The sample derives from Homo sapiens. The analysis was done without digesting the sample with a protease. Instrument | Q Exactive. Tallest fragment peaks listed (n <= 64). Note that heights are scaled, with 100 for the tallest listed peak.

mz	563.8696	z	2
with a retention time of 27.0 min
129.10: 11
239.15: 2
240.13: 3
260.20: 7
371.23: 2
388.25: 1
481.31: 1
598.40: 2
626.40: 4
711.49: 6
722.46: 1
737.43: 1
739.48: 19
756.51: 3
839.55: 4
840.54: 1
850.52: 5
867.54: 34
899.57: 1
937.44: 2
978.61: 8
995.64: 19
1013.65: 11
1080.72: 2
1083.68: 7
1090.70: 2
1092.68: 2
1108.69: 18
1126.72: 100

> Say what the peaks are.
b7 867.54 | b8 995.64 | b6 739.48 | b8-NH3 978.61 | y2 260.20 | a6 711.49 | b7-NH3 850.52 | b5 626.40 | a7 839.55 | a5 598.40 | y3-NH3 371.23 | y7 899.57 | b6-NH3 722.46 | y3 388.25

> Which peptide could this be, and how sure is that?
KVREIIQKL
ID confidence: 0.99

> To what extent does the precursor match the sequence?
m/z (calc) = 563.8690; error = +1.1 ppm.

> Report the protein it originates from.
Plastin-3 (PLS3, P13797), residues 52 to 60.

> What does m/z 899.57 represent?
At m/z 899.57 the ion is y7, which denotes the last 7 residues (REIIQKL), charge 1+.